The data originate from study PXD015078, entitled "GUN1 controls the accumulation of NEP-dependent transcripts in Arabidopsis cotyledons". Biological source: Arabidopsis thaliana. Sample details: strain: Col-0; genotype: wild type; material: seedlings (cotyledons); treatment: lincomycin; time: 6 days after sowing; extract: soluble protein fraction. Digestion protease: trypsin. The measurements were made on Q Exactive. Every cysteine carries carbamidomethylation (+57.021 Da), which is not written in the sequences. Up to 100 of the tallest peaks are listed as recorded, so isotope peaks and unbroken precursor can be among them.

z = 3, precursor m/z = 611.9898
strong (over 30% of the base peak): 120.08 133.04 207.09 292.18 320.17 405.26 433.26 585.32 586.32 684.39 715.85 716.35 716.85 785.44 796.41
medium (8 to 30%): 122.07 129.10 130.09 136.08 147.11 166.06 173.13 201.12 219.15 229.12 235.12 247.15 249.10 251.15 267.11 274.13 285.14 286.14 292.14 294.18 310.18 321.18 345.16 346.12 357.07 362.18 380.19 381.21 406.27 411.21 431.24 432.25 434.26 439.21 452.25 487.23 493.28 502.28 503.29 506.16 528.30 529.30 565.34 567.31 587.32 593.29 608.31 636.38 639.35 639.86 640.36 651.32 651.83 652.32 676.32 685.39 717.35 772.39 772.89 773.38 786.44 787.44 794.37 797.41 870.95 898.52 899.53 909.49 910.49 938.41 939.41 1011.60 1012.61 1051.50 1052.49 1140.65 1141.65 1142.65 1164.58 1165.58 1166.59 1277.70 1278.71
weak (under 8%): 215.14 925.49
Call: VFTAEYTLICAIAAYK
Est. probability: 99%
Mods: only the fixed ones; Molecular formula: C86H132N18O24S; Theoretical neutral mass: 1832.9383 Da; Matched intensity: 18%; Backbone bonds with an ion: 9 of 15; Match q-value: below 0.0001; Precursor neutral mass: 1832.948 Da
Peak identities: 147.11 = y1 | 310.18 = y2 | 381.21 = y3 | 452.25 = y4 | 565.34 = y5 | 636.38 = y6 | 796.41 = y7 | 909.49 = y8 | 247.15 = b2 | 129.10 = y1-18 | 130.09 = y1-17 | 794.37 = b7-18 | 219.15 = a2 | 120.08 = immonium F | 133.04 = immonium C(cam) | 136.08 = immonium Y | 797.41 = y7 M+1 | 910.49 = y8 M+1